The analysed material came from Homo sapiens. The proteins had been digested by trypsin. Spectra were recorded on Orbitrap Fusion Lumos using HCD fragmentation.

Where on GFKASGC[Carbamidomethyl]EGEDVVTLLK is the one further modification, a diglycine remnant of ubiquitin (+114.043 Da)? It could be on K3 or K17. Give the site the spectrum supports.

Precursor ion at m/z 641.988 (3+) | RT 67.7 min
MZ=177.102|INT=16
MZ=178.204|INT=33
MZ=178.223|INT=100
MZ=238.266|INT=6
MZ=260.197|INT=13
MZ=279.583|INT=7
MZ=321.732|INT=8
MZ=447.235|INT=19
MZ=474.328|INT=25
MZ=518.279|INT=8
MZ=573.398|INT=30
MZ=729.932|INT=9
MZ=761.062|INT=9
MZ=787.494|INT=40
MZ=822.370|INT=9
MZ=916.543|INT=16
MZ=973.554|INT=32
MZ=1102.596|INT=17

The modification is located at K3, i.e. GFK[GG]ASGC[Carbamidomethyl]EGEDVVTLLK. When tested against y5 at 573.398, y7 at 787.494 and y9 at 973.554, the placement at K3 holds and the placement at K17 does not.

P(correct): 0.99
Fragment annotation: 260.197 y2 +LK, 474.328 y4 +TL, 573.398 y5 +V, 787.494 y7 +DV, 916.543 y8 +E, 973.554 y9 +G, 1102.596 y10 +E, 447.235 b3 +GFK[GG], 518.279 b4 +A, 822.370 b7 +SGC[Carbamidomethyl], 177.102 a2